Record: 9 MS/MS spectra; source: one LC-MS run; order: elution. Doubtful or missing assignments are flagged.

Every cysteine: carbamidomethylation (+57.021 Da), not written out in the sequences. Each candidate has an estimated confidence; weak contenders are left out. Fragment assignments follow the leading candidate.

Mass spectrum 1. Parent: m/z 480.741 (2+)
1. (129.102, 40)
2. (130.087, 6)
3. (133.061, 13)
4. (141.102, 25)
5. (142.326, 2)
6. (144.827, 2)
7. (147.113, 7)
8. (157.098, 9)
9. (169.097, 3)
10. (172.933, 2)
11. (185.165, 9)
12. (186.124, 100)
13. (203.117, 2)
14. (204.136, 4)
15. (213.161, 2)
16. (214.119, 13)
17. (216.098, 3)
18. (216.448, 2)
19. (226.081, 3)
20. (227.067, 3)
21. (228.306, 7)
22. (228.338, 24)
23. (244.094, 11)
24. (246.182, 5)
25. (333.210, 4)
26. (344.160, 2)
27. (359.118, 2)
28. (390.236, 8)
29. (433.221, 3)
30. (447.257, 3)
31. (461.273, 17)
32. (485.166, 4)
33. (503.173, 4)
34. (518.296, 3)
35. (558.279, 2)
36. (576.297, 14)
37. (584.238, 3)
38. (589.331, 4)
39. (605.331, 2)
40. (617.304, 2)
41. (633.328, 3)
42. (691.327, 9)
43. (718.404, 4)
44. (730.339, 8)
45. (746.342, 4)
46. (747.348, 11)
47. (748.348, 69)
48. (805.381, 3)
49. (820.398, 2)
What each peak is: no ion series assigned
Possible identities: no reliable match

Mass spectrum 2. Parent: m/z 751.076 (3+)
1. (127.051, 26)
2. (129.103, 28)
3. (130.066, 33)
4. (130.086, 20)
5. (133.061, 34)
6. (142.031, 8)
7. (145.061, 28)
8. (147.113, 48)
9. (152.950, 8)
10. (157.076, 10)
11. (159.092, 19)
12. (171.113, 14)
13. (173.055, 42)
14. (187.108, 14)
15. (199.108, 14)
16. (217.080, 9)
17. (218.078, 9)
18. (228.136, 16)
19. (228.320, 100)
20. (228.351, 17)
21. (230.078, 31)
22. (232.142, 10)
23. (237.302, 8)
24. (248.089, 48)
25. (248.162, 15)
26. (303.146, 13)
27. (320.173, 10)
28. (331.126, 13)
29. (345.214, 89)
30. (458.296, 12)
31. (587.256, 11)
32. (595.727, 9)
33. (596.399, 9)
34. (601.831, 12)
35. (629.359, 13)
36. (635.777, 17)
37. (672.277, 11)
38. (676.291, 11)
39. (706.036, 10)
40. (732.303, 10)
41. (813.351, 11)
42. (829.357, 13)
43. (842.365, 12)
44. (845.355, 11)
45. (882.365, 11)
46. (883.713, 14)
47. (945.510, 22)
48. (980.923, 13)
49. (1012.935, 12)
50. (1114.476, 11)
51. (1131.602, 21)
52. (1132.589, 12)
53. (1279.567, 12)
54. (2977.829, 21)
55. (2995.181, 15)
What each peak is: no ion series assigned
Possible identities: unidentified

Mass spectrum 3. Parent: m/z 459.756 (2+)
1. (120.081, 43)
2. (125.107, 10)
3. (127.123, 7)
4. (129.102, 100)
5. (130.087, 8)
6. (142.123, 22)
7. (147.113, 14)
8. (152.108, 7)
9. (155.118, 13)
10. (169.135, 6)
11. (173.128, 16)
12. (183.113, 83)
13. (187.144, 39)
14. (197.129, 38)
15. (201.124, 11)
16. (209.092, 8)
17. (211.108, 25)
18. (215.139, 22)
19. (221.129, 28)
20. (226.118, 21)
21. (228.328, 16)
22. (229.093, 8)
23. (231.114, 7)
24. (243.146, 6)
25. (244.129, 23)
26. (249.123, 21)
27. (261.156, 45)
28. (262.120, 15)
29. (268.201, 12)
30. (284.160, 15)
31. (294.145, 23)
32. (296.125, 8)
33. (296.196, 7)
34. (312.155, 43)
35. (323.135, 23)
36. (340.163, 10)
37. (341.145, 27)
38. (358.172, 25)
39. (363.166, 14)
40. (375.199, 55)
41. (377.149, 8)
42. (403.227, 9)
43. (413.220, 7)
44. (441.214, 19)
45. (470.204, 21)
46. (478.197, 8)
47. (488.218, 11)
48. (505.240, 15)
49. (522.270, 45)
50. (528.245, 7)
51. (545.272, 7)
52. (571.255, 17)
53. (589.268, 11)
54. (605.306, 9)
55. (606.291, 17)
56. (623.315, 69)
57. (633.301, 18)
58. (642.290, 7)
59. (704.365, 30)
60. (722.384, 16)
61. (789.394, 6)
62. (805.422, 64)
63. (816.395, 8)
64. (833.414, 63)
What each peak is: no ion series assigned
Possible identities: no confident match

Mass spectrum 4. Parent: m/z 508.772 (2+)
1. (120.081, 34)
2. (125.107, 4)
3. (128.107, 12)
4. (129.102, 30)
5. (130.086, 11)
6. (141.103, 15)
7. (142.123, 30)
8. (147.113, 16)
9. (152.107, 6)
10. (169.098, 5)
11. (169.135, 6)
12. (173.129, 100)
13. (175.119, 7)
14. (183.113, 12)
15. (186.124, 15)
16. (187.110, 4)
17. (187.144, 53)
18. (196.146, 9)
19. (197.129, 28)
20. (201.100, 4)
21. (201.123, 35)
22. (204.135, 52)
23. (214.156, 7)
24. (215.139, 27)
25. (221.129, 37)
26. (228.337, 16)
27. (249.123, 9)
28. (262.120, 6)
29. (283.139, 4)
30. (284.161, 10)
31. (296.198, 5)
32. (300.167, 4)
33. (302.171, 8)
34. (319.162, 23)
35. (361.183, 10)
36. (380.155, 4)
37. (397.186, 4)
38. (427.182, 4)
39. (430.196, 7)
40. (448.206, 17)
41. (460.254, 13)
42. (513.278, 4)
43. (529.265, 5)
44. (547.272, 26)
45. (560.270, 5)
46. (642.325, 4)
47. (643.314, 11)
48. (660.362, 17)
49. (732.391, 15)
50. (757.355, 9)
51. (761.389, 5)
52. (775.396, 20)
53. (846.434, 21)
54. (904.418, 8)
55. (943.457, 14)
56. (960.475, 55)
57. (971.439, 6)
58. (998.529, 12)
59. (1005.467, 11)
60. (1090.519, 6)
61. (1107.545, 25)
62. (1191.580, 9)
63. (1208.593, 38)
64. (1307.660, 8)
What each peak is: 175.119 -> y1, 361.183 -> y3, 460.254 -> y4, 660.362 -> y6, 775.396 -> y7, 427.182 -> b4-NH3, 214.156 -> a2
Possible identities:
1. QLDSIVGER (medium, 80%)

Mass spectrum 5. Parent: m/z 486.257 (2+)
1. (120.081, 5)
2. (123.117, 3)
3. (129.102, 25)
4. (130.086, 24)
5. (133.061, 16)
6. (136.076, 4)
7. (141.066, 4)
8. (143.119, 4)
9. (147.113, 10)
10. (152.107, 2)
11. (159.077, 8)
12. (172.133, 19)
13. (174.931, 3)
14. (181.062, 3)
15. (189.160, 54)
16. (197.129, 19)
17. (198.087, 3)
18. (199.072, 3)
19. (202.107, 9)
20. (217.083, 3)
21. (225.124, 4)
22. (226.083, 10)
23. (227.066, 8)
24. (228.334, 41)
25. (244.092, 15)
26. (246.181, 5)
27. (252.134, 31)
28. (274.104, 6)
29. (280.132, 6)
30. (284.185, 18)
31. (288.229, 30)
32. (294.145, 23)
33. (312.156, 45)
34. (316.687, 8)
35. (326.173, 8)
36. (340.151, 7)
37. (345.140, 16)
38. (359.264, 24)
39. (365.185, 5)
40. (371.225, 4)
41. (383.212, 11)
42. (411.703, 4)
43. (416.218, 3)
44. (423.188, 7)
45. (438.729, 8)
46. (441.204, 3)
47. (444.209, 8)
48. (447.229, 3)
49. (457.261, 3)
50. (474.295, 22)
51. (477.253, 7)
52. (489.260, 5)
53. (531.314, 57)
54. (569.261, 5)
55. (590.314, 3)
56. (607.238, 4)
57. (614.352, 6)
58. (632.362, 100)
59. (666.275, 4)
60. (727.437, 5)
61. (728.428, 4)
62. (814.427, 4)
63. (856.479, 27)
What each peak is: no ion series assigned
Possible identities: no confident match

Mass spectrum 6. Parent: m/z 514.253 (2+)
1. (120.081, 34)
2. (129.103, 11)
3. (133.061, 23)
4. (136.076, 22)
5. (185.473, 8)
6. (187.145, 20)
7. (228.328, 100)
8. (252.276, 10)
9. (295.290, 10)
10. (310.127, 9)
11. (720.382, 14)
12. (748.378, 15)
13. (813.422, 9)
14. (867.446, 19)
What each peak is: 133.061 -> y1, 748.378 -> b5, 720.382 -> a5, 120.081 -> Imm-F, 136.076 -> Imm-Y
Possible identities:
1. IYREWFN (low, 55%)

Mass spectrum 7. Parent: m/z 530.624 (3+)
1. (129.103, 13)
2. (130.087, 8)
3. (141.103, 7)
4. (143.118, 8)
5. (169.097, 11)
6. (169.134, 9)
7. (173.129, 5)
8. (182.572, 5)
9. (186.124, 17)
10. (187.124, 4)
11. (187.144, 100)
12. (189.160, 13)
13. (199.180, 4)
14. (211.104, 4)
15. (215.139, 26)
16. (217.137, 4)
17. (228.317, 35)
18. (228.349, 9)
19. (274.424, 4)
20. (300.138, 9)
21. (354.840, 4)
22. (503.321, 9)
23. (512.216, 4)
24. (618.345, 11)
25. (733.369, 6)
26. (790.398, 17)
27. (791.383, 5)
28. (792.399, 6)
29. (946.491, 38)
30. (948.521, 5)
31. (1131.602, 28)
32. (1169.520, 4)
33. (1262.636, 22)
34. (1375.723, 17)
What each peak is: 1375.723 -> y11, 215.139 -> b2, 129.103 -> y1-H2O, 130.087 -> y1-NH3, 187.144 -> a2
Possible identities:
1. TIEELQQKILCSK (low, 45%)

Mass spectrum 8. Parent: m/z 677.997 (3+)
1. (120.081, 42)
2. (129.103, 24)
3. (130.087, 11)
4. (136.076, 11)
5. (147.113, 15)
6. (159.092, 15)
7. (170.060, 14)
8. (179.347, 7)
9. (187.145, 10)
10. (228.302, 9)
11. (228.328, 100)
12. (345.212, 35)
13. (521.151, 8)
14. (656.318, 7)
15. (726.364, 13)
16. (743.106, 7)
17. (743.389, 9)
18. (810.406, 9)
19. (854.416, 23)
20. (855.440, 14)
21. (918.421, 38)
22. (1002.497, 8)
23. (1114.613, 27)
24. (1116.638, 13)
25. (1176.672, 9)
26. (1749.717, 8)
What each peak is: no ion series assigned
Possible identities: none found

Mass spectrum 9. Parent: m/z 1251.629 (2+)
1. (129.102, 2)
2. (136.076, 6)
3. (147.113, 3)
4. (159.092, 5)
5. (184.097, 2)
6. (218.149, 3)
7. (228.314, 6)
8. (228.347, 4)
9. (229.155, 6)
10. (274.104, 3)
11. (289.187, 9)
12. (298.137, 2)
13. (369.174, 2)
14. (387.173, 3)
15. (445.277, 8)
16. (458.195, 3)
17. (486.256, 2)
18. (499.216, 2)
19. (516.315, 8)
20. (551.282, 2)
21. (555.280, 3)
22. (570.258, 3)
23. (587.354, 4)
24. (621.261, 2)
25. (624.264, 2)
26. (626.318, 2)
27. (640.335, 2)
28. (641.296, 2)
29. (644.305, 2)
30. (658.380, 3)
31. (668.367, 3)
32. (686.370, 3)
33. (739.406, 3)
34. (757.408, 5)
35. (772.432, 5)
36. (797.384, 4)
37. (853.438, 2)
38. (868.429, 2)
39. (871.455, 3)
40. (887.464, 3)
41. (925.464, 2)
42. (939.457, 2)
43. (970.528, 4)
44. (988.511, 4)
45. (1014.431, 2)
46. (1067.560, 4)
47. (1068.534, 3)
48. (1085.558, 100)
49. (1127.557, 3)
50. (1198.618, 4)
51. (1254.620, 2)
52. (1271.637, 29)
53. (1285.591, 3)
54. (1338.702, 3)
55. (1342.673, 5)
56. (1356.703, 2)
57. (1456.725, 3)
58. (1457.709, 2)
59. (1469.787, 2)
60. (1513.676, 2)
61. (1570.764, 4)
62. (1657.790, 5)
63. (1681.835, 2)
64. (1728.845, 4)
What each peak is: no ion series assigned
Possible identities: not identified

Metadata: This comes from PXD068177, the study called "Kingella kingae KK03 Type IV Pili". Sampled organism(s): Kingella kingae PYKK081. Proteomic identification of proteins in purified type IV pili from wild-type Kingella kingae strain KK03, used to find the minor pilins that make up the pilus. A single pilus preparation was analysed; the rest of the study used genetics, adherence, motility and transformation assays. Pili sheared from plate-grown bacteria, ultracentrifuged and ammonium sulfate precipitated; PreOmics iST in-solution LysC/trypsin digestion; nano UPLC on Orbitrap Exploris 480, data-dependent acquisition; MaxQuant search. Conditions of this sample: strain: KK03; genotype: wild type; material: purified type IV pili; medium: chocolate agar. Digested with trypsin. The spectra were recorded on Orbitrap Exploris 480.